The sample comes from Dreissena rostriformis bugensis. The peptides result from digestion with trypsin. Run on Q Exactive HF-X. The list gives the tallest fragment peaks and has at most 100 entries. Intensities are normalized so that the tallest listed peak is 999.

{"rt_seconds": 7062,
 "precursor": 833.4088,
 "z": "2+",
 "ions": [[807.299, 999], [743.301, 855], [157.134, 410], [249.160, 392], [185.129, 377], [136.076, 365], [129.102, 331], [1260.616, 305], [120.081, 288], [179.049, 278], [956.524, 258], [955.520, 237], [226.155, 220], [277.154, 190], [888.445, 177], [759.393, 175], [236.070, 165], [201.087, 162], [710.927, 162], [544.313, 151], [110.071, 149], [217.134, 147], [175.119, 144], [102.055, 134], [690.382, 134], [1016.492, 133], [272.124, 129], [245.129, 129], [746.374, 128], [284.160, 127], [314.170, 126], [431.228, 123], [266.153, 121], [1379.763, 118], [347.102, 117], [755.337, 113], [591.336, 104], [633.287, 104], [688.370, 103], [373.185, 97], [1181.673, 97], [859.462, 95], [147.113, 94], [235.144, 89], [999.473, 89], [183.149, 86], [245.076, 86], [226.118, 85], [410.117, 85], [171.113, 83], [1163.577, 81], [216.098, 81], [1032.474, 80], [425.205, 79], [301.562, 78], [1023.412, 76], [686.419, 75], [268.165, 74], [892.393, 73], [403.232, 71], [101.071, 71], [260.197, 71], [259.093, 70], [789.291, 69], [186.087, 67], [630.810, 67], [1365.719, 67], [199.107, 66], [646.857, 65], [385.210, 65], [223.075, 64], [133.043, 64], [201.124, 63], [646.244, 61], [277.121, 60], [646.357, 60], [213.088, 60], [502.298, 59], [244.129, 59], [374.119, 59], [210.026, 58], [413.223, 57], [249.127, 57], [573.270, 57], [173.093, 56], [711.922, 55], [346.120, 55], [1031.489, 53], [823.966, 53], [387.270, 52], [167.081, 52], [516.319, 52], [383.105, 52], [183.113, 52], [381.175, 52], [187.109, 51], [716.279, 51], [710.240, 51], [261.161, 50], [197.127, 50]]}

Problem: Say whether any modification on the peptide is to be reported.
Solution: No, none to report.

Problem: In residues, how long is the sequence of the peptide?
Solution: Peptide length = 14 residues.

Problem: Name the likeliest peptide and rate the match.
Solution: YIEPFQEAADDIVR 99%

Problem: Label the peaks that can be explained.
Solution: 249.160 [a2+] | 136.076 [immonium Y] | 1260.616 [y11+] | 120.081 [immonium F] | 277.154 [b2+] | 888.445 [y8+] | 759.393 [y7+] | 175.119 [y1+] | 102.055 [immonium E] | 1016.492 [y9+] | 272.124 [internal EAA] | 688.370 [y6+] | 373.185 [internal PFQ] | 999.473 [y9-NH3+] | 1163.577 [y10+] | 1032.474 [b9-NH3+] | 101.071 [immonium Q] | 630.810 [y11++] | 502.298 [y4+] | 1031.489 [b9-H2O+] | 387.270 [y3+]

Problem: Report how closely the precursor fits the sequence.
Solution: With a calculated m/z of 833.4096, the error comes to -0.9 ppm.

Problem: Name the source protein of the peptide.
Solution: Cytochrome P450 (DPMN_060059, A0A9D4C515, Dreissena polymorpha), residues 140 to 153.

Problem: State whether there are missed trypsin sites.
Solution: Missed sites: 0.

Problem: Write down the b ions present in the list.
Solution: b2.